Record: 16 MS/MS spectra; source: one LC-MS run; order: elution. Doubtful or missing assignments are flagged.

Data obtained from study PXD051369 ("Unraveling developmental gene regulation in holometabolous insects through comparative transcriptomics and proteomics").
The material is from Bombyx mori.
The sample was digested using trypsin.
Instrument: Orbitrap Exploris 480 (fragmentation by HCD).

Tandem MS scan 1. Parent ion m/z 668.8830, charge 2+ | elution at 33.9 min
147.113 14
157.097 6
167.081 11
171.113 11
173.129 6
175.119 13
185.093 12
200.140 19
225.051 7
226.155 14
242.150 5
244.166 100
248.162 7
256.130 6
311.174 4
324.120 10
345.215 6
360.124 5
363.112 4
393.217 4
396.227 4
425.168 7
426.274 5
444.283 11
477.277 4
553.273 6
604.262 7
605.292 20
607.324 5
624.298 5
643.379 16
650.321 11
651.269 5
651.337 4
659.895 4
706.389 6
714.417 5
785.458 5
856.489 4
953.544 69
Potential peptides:
1. (+42.01)-AAAKPAAAPAGAVTK, probability 85%
PTMs: acetylation on the N-terminus
From protein: Large ribosomal subunit protein eL6 (A0A8R2C754)
Assigned peaks: 147.113 (y1) | 157.097 (a2) | 167.081 (b2-18) | 185.093 (b2) | 248.162 (y2) | 256.130 (b3) | 311.174 (int(PAAA)) | 396.227 (b9^2) | 477.277 (y11^2) | 643.379 (y7) | 714.417 (y8) | 785.458 (y9) | 856.489 (y10) | 953.544 (y11)

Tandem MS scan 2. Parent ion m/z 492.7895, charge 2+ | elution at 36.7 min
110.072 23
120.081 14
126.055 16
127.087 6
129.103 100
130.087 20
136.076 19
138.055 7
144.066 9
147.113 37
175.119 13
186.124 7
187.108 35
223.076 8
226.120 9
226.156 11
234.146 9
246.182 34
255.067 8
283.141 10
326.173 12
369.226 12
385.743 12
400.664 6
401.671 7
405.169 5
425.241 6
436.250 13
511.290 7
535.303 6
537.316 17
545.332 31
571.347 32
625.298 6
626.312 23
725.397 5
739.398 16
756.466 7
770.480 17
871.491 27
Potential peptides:
1. IN(+0.98)GKPLDVK, probability 99%
PTMs: deamidation on N2
Assigned peaks: 129.103 (y1-18) | 130.087 (y1-17) | 147.113 (y1) | 246.182 (y2) | 326.173 (int(PLD)) | 425.241 (int(PLDV)) | 436.250 (y8^2) | 511.290 (b5) | 571.347 (y5) | 739.398 (b7) | 756.466 (y7) | 871.491 (y8)

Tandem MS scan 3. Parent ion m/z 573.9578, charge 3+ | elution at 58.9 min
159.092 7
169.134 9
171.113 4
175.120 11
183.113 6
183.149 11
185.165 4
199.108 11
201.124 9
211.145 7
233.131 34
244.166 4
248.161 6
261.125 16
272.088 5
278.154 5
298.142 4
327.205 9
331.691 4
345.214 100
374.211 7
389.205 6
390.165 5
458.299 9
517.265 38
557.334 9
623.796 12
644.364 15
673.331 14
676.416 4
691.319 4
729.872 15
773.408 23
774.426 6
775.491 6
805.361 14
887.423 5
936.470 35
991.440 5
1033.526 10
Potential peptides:
1. M(+15.99)ILVGAPEDDRYPAR as its M+1 isotope, probability 90%
PTMs: oxidation on M1
Assigned peaks: 175.120 (y1) | 233.131 (a2) | 261.125 (b2) | 298.142 (int(APE)) | 331.691 (y5^2) | 374.211 (b3) | 389.205 (y6^2) | 623.796 (y11^2) | 673.331 (y12^2) | 729.872 (y13^2)

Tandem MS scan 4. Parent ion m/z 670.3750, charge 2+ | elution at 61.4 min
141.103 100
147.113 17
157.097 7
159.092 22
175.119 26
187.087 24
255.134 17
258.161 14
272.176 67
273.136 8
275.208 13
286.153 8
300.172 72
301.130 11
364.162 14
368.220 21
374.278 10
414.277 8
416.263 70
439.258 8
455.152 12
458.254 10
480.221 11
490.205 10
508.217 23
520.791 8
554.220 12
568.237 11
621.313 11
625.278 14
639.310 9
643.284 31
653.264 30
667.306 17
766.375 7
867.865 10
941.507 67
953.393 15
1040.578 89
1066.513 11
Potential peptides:
1. LWVGN(-17.03)GQDIVKK, probability 25%
2. LWVGNGQ(-17.03)DIVKK, probability 10%
Localization is not certain.
Assigned peaks (top candidate): 147.113 (y1) | 159.092 (imm. W) | 272.176 (a2) | 275.208 (y2) | 300.172 (b2) | 374.278 (y3) | 520.791 (y10^2) | 941.507 (y9) | 1040.578 (y10)

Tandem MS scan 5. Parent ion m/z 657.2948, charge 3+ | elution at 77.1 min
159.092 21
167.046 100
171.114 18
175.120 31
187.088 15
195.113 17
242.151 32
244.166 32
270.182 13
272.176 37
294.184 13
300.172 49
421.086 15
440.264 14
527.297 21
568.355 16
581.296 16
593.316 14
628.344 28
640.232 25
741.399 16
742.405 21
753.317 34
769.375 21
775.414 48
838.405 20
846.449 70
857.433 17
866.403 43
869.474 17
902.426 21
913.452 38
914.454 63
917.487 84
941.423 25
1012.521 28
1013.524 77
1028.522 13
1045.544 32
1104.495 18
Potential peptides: unidentified

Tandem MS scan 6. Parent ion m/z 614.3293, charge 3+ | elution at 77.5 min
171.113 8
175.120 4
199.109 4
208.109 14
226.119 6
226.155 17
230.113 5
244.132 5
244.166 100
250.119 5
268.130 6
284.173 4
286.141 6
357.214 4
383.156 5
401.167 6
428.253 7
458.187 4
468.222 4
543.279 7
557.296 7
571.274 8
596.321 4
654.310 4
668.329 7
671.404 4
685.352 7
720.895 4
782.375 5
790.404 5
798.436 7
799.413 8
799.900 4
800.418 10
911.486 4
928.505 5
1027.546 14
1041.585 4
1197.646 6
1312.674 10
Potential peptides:
1. (+42.01)-DKDGITQLQEALKDPK, probability 85%
PTMs: acetylation on the N-terminus
Assigned peaks: 171.113 (int(GI)) | 226.155 (y2-18) | 230.113 (int(TQ)) | 244.166 (y2) | 268.130 (b2-18) | 286.141 (b2) | 357.214 (int(LKD)) | 383.156 (b3-18) | 401.167 (b3) | 428.253 (int(ALKD)) | 458.187 (b4) | 543.279 (a5) | 571.274 (b5) | 654.310 (b6-18) | 671.404 (y6) | 720.895 (y13^2) | 782.375 (b7-18) | 790.404 (b14-18^2) | 799.413 (b14^2) | 911.486 (y8-17) | 928.505 (y8) | 1041.585 (y9)

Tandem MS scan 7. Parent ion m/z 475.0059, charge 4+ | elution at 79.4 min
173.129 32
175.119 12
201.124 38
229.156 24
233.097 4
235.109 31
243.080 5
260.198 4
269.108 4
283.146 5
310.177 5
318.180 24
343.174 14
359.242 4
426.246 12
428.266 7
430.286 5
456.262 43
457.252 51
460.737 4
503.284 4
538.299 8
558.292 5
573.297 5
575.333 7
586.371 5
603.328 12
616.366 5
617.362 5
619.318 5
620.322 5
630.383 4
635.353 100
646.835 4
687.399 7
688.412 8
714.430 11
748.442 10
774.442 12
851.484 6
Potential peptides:
1. RGELFFYMHQQVIAR as its M+2 isotope, probability 90%
PTMs: none
Assigned peaks: 175.119 (y1) | 343.174 (b3) | 359.242 (y3) | 426.246 (y7^2) | 428.266 (a4) | 456.262 (b4) | 573.297 (y9^2) | 575.333 (a5) | 586.371 (y5) | 603.328 (b5) | 646.835 (y10^2) | 714.430 (y6) | 851.484 (y7)

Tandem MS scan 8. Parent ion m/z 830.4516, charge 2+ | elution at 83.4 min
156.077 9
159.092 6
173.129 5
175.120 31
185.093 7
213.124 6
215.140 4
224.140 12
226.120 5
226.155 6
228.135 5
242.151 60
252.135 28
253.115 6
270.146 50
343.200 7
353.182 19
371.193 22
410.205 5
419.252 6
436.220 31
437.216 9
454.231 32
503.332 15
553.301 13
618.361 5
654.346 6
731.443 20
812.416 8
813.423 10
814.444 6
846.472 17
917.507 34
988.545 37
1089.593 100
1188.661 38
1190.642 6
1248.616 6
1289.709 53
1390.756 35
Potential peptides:
1. (+42.01)-NLTTVTAADLDTVKR, probability 75%
Assigned peaks: 175.120 (y1) | 215.140 (int(LT)) | 242.151 (a2) | 252.135 (b2-18) | 270.146 (b2) | 343.200 (a3) | 353.182 (b3-18) | 371.193 (b3) | 454.231 (b4-18) | 503.332 (y4) | 553.301 (b5-18) | 618.361 (y5) | 654.346 (b6-18) | 731.443 (y6) | 846.472 (y7) | 917.507 (y8) | 988.545 (y9) | 1089.593 (y10) | 1188.661 (y11) | 1289.709 (y12) | 1390.756 (y13)

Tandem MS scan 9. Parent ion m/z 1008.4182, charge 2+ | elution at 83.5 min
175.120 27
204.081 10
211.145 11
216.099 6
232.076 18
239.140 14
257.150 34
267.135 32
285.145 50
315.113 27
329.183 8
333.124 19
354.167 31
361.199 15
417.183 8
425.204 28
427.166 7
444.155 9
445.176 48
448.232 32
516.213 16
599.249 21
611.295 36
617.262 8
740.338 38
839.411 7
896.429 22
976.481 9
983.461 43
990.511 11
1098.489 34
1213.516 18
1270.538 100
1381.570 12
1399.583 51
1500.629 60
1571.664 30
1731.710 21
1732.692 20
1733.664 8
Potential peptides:
1. (+42.01)-LEC(+57.02)ATEGDDSGVEYSWR, probability 80%
Assigned peaks: 175.120 (y1) | 204.081 (int(C(+57.02)A-28)) | 232.076 (int(C(+57.02)A)) | 257.150 (a2) | 267.135 (b2-18) | 285.145 (b2) | 315.113 (int(C(+57.02)AT-18)) | 333.124 (int(C(+57.02)AT)) | 361.199 (y2) | 417.183 (a3) | 427.166 (b3-18) | 445.176 (b3) | 448.232 (y3) | 516.213 (b4) | 599.249 (b5-18) | 611.295 (y4) | 617.262 (b5) | 740.338 (y5) | 839.411 (y6) | 896.429 (y7) | 983.461 (y8) | 1098.489 (y9) | 1213.516 (y10) | 1270.538 (y11) | 1381.570 (y12-18) | 1399.583 (y12) | 1500.629 (y13) | 1571.664 (y14) | 1731.710 (y15)

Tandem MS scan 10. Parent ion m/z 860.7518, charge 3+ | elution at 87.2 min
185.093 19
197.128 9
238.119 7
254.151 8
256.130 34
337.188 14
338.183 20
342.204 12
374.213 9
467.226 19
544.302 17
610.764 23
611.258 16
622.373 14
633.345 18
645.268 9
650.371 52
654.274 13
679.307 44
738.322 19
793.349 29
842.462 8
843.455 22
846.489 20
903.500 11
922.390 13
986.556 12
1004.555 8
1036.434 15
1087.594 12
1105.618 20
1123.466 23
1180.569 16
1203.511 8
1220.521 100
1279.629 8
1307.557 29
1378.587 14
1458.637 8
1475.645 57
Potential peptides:
1. (+57.02)-KFFGLPVGTTPASPSNENPDEYR, probability 60%
2. K(+57.02)FFGLPVGTTPASPSNENPDEYR, probability 10%
Localization is not certain.
Assigned peaks (top candidate): 185.093 (int(SP)) | 197.128 (int(PV)) | 238.119 (int(PAS-18)) | 254.151 (int(PVG)) | 256.130 (int(PAS)) | 338.183 (y2) | 374.213 (b6^2) | 467.226 (y3) | 544.302 (b10-18^2) | 610.764 (y10^2) | 622.373 (a5) | 633.345 (b5-17) | 645.268 (y11-18^2) | 650.371 (b5) | 654.274 (y11^2) | 679.307 (y5) | 738.322 (y13^2) | 793.349 (y6) | 846.489 (b7) | 922.390 (y7) | 986.556 (b9-18) | 1004.555 (b9) | 1036.434 (y8) | 1087.594 (b10-18) | 1105.618 (b10) | 1123.466 (y9) | 1220.521 (y10) | 1307.557 (y11) | 1378.587 (y12) | 1475.645 (y13)

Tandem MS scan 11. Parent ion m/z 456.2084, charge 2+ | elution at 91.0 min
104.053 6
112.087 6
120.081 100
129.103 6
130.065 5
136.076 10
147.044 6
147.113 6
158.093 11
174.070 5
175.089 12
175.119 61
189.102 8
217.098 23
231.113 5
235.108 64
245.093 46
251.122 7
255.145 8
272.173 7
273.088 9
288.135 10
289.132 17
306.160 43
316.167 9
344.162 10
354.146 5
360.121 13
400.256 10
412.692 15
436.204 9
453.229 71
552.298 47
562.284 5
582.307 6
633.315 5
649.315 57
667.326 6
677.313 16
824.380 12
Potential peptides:
1. D(-18.01)FDVFMR, probability 65%
2. DFD(-18.01)VFMR, probability 25%
Localization is not certain.
Assigned peaks (top candidate): 104.053 (imm. M) | 112.087 (imm. R-17) | 120.081 (imm. F) | 158.093 (y1-17) | 175.119 (y1) | 217.098 (a2) | 245.093 (b2) | 289.132 (y2-17) | 306.160 (y2) | 360.121 (b3) | 436.204 (y3-17) | 453.229 (y3) | 552.298 (y4) | 649.315 (y5-18) | 667.326 (y5)

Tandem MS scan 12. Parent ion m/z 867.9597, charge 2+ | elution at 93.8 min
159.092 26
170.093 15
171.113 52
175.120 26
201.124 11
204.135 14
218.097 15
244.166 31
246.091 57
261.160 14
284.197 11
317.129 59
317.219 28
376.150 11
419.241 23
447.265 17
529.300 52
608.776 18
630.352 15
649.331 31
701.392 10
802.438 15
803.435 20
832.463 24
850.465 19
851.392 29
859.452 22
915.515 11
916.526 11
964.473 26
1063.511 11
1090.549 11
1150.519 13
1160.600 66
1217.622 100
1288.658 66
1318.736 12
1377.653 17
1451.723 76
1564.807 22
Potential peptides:
1. (+42.01)-KLYAGPVLSDTEPFR, probability 85%
PTMs: acetylation on the N-terminus
Assigned peaks: 171.113 (b1) | 175.120 (y1) | 201.124 (int(LS)) | 284.197 (b2) | 419.241 (y3) | 447.265 (b3) | 649.331 (y5) | 851.392 (y7) | 859.452 (p-17^2) | 964.473 (y8) | 1160.600 (y10) | 1217.622 (y11) | 1288.658 (y12) | 1451.723 (y13) | 1564.807 (y14)

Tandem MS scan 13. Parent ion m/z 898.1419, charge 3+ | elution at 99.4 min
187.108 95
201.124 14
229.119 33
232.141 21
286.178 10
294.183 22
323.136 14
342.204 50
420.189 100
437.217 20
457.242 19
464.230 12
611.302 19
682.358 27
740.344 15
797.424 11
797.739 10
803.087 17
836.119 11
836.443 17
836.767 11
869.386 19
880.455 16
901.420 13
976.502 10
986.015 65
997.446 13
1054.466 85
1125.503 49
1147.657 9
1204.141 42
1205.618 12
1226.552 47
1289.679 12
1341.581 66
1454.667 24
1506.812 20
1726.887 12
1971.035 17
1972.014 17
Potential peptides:
1. SVVPD(-18.01)NKPFGYPFDRPVLPQYFK, probability 30%
Assigned peaks: 187.108 (b2) | 286.178 (b3) | 294.183 (y2) | 437.217 (int(PD(-18.01)NK)) | 457.242 (y3) | 682.358 (y5) | 803.087 (y20^3) | 986.015 (y16^2) | 1147.657 (y9) | 1506.812 (y12) | 1726.887 (y14) | 1971.035 (y16)

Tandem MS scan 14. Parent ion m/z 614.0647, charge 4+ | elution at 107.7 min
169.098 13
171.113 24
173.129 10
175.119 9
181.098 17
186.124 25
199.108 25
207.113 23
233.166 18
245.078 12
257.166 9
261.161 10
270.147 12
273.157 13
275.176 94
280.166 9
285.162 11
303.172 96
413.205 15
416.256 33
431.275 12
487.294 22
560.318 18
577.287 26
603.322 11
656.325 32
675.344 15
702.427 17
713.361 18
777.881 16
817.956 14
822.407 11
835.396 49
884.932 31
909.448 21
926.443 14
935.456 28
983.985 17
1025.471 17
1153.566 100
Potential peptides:
1. (+42.01)-IFIAPTVDESGKPFSFDEQRK, probability 80%
Assigned peaks: 169.098 (int(AP)) | 171.113 (int(PT-28)) | 181.098 (int(PT-18)) | 186.124 (int(GK)) | 199.108 (int(PT)) | 233.166 (int(FI-28)) | 245.078 (int(DE)) | 261.161 (int(FI)) | 270.147 (int(APT)) | 273.157 (int(SGK)) | 275.176 (a2) | 285.162 (b2-18) | 303.172 (b2) | 413.205 (int(PTVD)) | 416.256 (b3) | 431.275 (y3) | 487.294 (b4) | 560.318 (y4) | 577.287 (y9^2) | 656.325 (y17^3) | 675.344 (y5) | 713.361 (y12^2) | 777.881 (y13^2) | 822.407 (y6) | 835.396 (y14^2) | 884.932 (y15^2) | 909.448 (y7) | 926.443 (y16-18^2) | 935.456 (y16^2) | 983.985 (y17^2) | 1153.566 (y9)

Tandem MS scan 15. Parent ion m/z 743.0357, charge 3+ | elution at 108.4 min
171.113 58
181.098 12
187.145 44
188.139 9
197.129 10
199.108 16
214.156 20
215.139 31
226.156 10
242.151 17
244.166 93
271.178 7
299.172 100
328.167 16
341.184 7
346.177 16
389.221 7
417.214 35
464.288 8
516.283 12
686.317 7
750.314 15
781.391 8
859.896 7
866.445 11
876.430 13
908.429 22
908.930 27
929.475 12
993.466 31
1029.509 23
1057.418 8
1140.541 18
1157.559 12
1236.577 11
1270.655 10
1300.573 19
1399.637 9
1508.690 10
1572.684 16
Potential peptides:
1. GLQIPTFAVC(+57.02)FPDKFM(+15.99)DPK, probability 75%
Assigned peaks: 171.113 (b2) | 181.098 (int(PT-18)) | 199.108 (int(PT)) | 214.156 (int(LQ-28)) | 226.156 (y2-18) | 242.151 (int(LQ)) | 244.166 (y2) | 271.178 (a3) | 299.172 (b3) | 328.167 (int(PTF-18)) | 341.184 (y3-18) | 346.177 (int(PTF)) | 417.214 (int(PTFA)) | 516.283 (int(PTFAV)) | 750.314 (int(PDKFM(+15.99)D)) | 781.391 (y6) | 859.896 (y14^2) | 876.430 (y15-64^2) | 908.429 (y15^2) | 908.930 (y15^2 13C) | 929.475 (y8-64) | 993.466 (y8) | 1140.541 (y9) | 1236.577 (y10-64) | 1300.573 (y10) | 1399.637 (y11)

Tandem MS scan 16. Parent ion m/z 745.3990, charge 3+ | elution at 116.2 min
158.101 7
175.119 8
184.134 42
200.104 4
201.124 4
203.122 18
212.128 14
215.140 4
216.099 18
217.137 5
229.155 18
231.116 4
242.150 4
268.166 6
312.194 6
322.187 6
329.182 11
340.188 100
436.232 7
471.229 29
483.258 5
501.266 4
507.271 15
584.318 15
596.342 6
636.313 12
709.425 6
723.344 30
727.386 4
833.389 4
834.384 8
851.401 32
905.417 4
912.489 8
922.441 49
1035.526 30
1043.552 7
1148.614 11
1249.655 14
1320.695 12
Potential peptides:
1. LVQMISQ(+0.98)LATLLAQSEANFR, probability 50%
2. LVQ(+0.98)MISQLATLLAQSEANFR, probability 35%
3. LVQMISQLATLLAQSEANFR as its M+1 isotope, probability 5%
The 1 Da shift has two readings: isotope or deamidation.
From protein: Endoplasmic reticulum transmembrane protein (101735495, A0A8R2ANS9)
Assigned peaks (top candidate): 175.119 (y1) | 200.104 (int(AQ)) | 201.124 (int(IS)) | 215.140 (int(TL)) | 216.099 (int(QS)) | 322.187 (y2) | 436.232 (y3) | 507.271 (y4) | 636.313 (y5) | 723.344 (y6) | 833.389 (y7-18) | 834.384 (y7-17) | 851.401 (y7) | 905.417 (y8-17) | 922.441 (y8) | 1035.526 (y9) | 1148.614 (y10) | 1249.655 (y11) | 1320.695 (y12)